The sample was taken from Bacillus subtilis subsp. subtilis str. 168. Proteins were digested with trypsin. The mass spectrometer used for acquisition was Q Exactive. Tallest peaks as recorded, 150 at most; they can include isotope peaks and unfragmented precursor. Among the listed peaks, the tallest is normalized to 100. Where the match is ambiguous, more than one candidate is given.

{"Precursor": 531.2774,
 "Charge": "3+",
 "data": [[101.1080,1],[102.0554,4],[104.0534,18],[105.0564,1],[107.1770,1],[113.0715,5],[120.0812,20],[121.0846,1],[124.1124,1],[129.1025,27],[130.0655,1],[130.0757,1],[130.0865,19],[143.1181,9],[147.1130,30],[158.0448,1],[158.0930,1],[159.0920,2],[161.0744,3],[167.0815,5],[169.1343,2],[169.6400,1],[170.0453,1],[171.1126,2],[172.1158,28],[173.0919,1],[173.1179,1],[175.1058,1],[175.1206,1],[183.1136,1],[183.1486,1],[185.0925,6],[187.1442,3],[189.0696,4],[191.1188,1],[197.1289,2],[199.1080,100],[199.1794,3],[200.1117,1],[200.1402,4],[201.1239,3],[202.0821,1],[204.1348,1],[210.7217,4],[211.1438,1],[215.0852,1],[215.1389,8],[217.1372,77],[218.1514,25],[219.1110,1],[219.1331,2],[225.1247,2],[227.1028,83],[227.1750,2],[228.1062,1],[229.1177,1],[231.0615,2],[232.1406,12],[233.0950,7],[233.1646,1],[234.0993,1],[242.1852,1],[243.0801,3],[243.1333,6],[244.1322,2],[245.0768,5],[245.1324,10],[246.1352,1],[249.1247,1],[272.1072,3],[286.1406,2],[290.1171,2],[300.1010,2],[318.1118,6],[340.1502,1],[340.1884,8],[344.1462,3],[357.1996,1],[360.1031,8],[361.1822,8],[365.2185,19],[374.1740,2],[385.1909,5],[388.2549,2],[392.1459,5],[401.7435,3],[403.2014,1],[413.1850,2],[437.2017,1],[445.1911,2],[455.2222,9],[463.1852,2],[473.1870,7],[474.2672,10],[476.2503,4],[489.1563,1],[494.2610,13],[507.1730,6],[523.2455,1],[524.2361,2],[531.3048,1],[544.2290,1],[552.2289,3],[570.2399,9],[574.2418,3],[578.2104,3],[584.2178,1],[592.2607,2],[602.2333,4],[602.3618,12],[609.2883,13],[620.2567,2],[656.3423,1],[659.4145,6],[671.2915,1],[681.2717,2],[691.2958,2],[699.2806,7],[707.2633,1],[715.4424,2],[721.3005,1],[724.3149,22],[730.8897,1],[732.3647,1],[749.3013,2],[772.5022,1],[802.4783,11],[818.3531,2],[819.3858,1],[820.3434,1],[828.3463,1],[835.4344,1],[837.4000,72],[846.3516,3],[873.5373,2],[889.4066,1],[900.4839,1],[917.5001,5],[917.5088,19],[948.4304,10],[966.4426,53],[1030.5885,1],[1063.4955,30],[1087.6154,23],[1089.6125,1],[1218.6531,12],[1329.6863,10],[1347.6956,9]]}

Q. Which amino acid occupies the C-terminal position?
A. That is arginine (R).

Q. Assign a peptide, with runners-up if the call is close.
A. MIEMGIDSLKIEGR (prob. 99%)

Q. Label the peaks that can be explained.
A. y1 175.1206, y2 232.1406, y3 361.1822, y4 474.2672, y5 602.3618, y6 715.4424, y7 802.4783, y7++ 401.7435, y8 917.5088, y9 1030.5885, y10 1087.6154, y11 1218.6531, y12 1347.6956, y13++ 730.8897, b2 245.1324, b3 374.1740, y1-NH3 158.0930, y8-NH3 900.4839, y12-H2O 1329.6863, b5-H2O 544.2290, a2 217.1372, int(GID) 286.1406, int(EMG-H2O) 300.1010, int(EMG) 318.1118, immonium K 101.1080, immonium E 102.0554, immonium M 104.0534, immonium M M+1 105.0564, b2 M+1 246.1352

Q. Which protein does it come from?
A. tRNA hydroxylation protein P1 (trhP1, O32034), residues 255 to 268.

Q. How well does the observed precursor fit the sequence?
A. The computed m/z is 531.2776; the error is therefore -0.4 ppm.